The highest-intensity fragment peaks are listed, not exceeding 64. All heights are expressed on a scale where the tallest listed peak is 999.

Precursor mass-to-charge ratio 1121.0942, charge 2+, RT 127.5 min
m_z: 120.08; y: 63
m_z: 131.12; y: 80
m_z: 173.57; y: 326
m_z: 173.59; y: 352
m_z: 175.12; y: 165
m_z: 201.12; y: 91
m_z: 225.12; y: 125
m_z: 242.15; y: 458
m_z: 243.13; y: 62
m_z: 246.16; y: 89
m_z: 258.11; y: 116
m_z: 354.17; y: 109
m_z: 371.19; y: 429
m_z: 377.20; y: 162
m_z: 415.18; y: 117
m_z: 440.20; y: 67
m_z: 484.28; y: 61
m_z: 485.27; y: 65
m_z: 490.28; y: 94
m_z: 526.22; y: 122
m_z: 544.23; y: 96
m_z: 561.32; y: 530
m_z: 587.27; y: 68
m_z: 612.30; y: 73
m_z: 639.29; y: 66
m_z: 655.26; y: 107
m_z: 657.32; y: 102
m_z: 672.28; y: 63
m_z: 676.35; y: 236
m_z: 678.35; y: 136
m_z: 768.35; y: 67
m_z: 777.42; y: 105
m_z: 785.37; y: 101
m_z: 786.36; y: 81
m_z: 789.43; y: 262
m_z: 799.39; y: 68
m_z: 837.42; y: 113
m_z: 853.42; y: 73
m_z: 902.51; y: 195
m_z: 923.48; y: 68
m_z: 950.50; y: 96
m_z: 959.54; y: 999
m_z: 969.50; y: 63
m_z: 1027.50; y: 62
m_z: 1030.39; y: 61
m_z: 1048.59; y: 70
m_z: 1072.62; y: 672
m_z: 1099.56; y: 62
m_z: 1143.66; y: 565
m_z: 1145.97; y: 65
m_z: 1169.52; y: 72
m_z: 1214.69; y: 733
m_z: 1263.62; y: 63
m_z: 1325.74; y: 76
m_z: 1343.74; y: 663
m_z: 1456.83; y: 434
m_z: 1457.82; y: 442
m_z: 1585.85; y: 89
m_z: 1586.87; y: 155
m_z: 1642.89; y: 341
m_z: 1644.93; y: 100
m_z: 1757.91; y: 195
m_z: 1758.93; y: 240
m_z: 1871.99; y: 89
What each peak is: {"175.12": "y1", "225.12": "b2-NH3", "242.15": "b2", "243.13": "int. EL", "246.16": "y2", "258.11": "int. QE", "354.17": "b3-NH3", "371.19": "b3", "377.20": "y3", "415.18": "int. ELDG", "484.28": "b4", "490.28": "y4", "561.32": "y5", "639.29": "b6-NH3", "676.35": "y6", "768.35": "b7-NH3", "785.37": "b7", "789.43": "y7", "902.51": "y8", "959.54": "y9", "1027.50": "b9", "1072.62": "y10", "1143.66": "y11", "1214.69": "y12", "1325.74": "y13-H2O", "1343.74": "y13", "1456.83": "y14", "1457.82": "y14 iso1", "1585.85": "y15", "1642.89": "y16", "1757.91": "y17", "1758.93": "y17 iso1"}
Matches:
* LQELDGELEAALGLLDAIMAR (near certain)
Mods: none
Mass error: +0.7 ppm
Share of listed intensity explained: 74%
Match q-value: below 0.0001
Neutral mass: 2240.174 Da
Residues the ladder does not order: L1-Q2

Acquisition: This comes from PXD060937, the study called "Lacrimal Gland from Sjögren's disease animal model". Material from Mus musculus was analysed. Conditions of this sample: material: lacrimal gland; strain: BALB/c; health: healthy control; time: 38 weeks of age; extract: urea lysate, S-Trap tryptic digest. The peptides come from proteins digested with trypsin. Data were collected with HCD fragmentation on Orbitrap Fusion ETD.